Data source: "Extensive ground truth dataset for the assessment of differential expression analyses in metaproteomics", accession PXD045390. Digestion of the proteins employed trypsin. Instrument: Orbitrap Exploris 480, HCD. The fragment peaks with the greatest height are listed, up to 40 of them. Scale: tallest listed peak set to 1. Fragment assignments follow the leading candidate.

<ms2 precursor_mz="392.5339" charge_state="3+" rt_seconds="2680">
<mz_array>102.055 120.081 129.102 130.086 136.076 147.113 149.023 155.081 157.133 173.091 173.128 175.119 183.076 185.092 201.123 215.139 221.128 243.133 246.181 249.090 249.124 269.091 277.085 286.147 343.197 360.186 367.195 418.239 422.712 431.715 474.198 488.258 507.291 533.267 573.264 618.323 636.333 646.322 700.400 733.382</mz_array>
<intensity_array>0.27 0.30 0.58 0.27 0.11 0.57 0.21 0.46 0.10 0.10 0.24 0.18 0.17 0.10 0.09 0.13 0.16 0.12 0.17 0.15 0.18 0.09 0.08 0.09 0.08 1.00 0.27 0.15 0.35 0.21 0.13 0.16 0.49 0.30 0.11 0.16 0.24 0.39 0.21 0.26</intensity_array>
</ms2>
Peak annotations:
a1 102.055
a2 173.091
y1 175.119
b2-H2O 183.076
y6++ 367.195
y3 418.239
y7-H2O++ 422.712
y7++ 431.715
y8++ 488.258
y4 533.267
y6 733.382
Candidate sequences:
#1 EALESLDKDR	almost certain, 99%
Mods: none
Theoretical neutral mass: 1174.5830 Da
Neutral mass: 1174.580 Da